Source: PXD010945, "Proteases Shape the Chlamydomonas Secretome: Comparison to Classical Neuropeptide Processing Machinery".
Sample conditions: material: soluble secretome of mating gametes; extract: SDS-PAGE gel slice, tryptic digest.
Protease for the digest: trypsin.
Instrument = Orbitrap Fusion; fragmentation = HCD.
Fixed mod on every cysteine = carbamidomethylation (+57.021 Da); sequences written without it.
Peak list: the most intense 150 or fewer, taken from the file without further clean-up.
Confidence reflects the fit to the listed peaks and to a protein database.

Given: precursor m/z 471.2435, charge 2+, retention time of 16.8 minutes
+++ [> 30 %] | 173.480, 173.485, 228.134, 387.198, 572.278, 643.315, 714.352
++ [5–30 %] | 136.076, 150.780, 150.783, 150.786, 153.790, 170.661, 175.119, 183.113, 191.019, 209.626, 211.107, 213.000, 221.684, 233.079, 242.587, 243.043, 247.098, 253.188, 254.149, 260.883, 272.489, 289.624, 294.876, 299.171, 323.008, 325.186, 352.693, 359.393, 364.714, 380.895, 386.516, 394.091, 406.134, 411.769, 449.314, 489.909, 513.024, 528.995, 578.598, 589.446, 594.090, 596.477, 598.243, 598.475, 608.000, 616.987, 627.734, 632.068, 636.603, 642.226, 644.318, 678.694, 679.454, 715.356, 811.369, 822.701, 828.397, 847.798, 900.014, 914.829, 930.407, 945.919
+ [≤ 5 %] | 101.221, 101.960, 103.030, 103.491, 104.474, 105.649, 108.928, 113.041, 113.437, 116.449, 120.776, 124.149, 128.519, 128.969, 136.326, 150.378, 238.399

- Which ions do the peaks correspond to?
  [(175.119, "y1"), (387.198, "y3"), (572.278, "y5"), (643.315, "y6"), (714.352, "y7"), (828.397, "y8"), (228.134, "b2"), (299.171, "b3"), (811.369, "y8-NH3"), (211.107, "b2-NH3"), (644.318, "y6 iso1"), (715.356, "y7 iso1")]

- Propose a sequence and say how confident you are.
  LNAAGQPDR
Confidence: very high, 99%
Alternative assignments: -

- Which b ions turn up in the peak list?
  b2 and b3.

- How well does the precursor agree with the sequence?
  m/z (calc) = 471.2436; error = -0.2 ppm.